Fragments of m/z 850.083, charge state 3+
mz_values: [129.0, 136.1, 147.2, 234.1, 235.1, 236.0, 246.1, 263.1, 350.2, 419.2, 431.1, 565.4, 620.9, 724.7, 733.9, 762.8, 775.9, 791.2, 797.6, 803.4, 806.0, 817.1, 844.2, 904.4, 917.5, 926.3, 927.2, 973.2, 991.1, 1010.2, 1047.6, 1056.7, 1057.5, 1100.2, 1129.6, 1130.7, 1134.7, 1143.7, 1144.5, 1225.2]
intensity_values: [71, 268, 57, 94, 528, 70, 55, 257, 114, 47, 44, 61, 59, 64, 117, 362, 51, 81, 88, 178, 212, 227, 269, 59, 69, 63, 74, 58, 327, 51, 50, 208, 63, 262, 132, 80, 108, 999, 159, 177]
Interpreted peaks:
y1 +K 147.2
y2 +S 234.1
y9 803.4
y10 +T 904.4
y12 +PK 1129.6
y12²⁺ 565.4
y16²⁺ 806.0
y18²⁺ +QL 926.3
y19²⁺ +E 991.1
y20²⁺ +M 1056.7
y21²⁺ +S 1100.2
y21³⁺ 733.9
y22²⁺ +S 1143.7
y23²⁺ +Y 1225.2
y23³⁺ 817.1
b2 +VY 263.1
b3 +S 350.2
y1-H2O 129.0
y5-H2O 431.1
y13-H2O²⁺ 620.9
y18-H2O²⁺ 917.5
y20-H2O²⁺ 1047.6
y22-H2O²⁺ 1134.7
b4-H2O 419.2
a2 235.1
y15²⁺ or y22³⁺ 762.8
precursor-H2O³⁺ 844.2
immonium Y 136.1
y12 iso1 1130.7
Putative IDs:
1. VYSSMEQLSQHEPKTPVSASGASK (near certain, 99%)
Calculated mass: 2547.2275 Da
Explained intensity: 87%
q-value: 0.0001
Source protein: Microtubule-associated serine/threonine-protein kinase 1 (Mast1, Q9R1L5)

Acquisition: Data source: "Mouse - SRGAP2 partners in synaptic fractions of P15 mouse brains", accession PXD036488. Sample organism: Mus musculus. Sample details: strain: Swiss; material: brain synaptic membrane fraction; time: postnatal day 15; extract: co-immunoprecipitation, on-bead tryptic digest. The digesting enzyme was trypsin. The peptide ions were fragmented by HCD; the mass spectrometer was Orbitrap Fusion. The fragment scans are low resolution (about ±0.5 m/z).